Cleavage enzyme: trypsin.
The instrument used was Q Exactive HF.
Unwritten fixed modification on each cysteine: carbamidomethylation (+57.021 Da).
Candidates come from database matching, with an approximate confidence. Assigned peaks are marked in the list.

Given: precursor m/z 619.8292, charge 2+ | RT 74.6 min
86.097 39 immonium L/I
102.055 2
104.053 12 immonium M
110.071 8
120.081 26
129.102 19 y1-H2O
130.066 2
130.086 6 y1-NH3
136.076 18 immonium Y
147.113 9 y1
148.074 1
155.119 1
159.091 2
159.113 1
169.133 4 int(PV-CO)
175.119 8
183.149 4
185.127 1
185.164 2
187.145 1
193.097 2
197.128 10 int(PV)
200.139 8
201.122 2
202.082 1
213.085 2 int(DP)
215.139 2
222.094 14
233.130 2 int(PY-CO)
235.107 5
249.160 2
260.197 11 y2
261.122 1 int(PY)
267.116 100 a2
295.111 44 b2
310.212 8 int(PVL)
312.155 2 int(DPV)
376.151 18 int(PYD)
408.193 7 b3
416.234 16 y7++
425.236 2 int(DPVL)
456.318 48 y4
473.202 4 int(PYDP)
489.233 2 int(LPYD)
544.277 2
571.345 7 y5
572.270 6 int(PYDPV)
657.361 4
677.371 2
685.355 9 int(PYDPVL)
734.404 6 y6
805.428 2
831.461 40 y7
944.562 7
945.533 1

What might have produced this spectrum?
MYLPYDPVLK
Match confidence: 99%
Other contenders: none in contention